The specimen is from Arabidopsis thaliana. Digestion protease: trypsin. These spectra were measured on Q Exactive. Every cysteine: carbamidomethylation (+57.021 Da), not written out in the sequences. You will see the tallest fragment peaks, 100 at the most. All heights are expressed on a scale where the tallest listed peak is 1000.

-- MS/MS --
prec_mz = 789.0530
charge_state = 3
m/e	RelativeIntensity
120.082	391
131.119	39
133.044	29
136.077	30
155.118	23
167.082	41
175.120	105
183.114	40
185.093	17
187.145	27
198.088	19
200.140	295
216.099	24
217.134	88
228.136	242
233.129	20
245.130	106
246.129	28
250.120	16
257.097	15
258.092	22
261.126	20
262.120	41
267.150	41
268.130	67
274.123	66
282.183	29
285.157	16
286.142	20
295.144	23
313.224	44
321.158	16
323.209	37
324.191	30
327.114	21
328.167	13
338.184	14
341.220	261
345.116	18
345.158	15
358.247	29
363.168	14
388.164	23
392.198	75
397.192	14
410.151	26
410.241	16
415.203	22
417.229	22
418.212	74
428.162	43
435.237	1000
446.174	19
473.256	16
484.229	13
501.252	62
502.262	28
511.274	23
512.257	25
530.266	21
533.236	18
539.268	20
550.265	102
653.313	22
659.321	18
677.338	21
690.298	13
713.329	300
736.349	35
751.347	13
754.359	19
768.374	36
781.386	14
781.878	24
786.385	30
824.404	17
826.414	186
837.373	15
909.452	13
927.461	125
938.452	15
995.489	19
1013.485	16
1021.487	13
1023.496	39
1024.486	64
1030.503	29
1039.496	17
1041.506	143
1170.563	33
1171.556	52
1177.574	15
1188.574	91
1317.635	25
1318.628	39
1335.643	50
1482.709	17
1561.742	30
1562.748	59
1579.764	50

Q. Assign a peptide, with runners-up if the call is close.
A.
- NLLCPSTPFFFNTLYDPYR (0.99)

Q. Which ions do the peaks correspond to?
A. 120.082 (immonium F), 133.044 (immonium C(cam)), 136.077 (immonium Y), 167.082 (int(PS-H2O)), 175.120 (y1), 185.093 (int(PS)), 198.088 (int(NT-H2O)), 200.140 (a2), 216.099 (int(NT)), 217.134 (int(PF-CO)), 228.136 (b2), 233.129 (int(PY-CO)), 245.130 (int(PF)), 246.129 (int(LC-CO)), 258.092 (int(CP)), 261.126 (int(PY)), 262.120 (int(FN)), 267.150 (int(FF-CO)), 268.130 (int(PST-H2O)), 274.123 (int(LC)), 286.142 (int(PST)), 295.144 (int(FF)), 313.224 (a3), 321.158 (y2-NH3), 323.209 (b3-H2O), 324.191 (b3-NH3), 338.184 (y2), 341.220 (b3), 345.158 (int(FNT-H2O)), 363.168 (int(FNT)), 392.198 (int(PFF)), 417.229 (y3-H2O), 418.212 (y3-NH3), 435.237 (y3), 446.174 (int(CPST)), 473.256 (a4), 484.229 (b4-NH3), 501.252 (b4), 530.266 (int(PSTPF)), 533.236 (y4-NH3), 539.268 (int(PFFF)), 550.265 (y4), 653.313 (int(PFFFN)), 659.321 (y10-H2O 2+), 713.329 (y5), 754.359 (int(PFFFNT)), 768.374 (b7-H2O), 781.386 (y12-H2O 2+), 781.878 (y12-NH3 2+), 786.385 (b7), 826.414 (y6), 909.452 (y7-H2O), 927.461 (y7), 1013.485 (b9-NH3), 1023.496 (y8-H2O), 1024.486 (y8-NH3), 1030.503 (b9), 1041.506 (y8), 1170.563 (y9-H2O), 1171.556 (y9-NH3), 1177.574 (b10), 1188.574 (y9), 1317.635 (y10-H2O), 1318.628 (y10-NH3), 1335.643 (y10), 1482.709 (y11), 1561.742 (y12-H2O), 1562.748 (y12-NH3), 1579.764 (y12)

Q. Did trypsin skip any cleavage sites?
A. No missed sites.

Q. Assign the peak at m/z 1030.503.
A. The peak at m/z 1030.503 is the ion b9, which here means the first 9 residues (NLLCPSTPF), charge 1+.

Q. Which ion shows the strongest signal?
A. For m/z 435.237, the assignment is y3: the last 3 residues (PYR), charge 1+.

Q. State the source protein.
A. UDP-arabinopyranose mutase 1 (RGP1, Q9SRT9), residues 133 to 151.